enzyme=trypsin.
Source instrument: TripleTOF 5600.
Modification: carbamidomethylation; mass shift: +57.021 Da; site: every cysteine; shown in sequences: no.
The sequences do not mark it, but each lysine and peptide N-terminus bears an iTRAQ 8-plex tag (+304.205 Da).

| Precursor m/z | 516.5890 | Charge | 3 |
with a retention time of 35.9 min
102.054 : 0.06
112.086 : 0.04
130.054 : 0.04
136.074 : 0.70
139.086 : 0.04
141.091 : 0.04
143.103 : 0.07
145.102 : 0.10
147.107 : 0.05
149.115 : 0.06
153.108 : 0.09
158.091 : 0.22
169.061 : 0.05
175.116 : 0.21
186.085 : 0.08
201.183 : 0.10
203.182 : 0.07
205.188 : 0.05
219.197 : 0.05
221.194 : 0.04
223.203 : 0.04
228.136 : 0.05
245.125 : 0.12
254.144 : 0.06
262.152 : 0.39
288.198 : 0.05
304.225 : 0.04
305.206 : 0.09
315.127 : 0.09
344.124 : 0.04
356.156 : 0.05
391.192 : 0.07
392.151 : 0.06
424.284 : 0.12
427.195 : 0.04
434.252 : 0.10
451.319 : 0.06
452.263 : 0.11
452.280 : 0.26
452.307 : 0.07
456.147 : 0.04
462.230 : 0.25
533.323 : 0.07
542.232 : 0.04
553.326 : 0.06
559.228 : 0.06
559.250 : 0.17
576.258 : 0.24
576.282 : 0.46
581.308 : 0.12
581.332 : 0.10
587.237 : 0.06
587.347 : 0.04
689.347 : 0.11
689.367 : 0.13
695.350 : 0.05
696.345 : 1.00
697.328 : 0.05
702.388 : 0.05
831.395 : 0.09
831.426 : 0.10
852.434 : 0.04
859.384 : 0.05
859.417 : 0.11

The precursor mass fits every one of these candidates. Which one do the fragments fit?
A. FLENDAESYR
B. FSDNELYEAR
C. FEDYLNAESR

FEDYLNAESR, candidate C.

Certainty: very strong
Peak annotations: 102.05 [imm. E], 112.09 [imm. R-NH3], 136.07 [imm. Y], 158.09 [y1-NH3], 175.12 [y1], 228.14 [internal-LN], 245.13 [y2-NH3], 262.15 [y2], 391.19 [y3], 424.28 [a1], 452.28 [b1], 462.23 [y4], 553.33 [a2], 559.25 [y5-NH3], 576.28 [y5], 581.33 [b2], 689.37 [y6], 696.35 [b3], 831.43 [a4], 852.43 [y7], 859.42 [b4]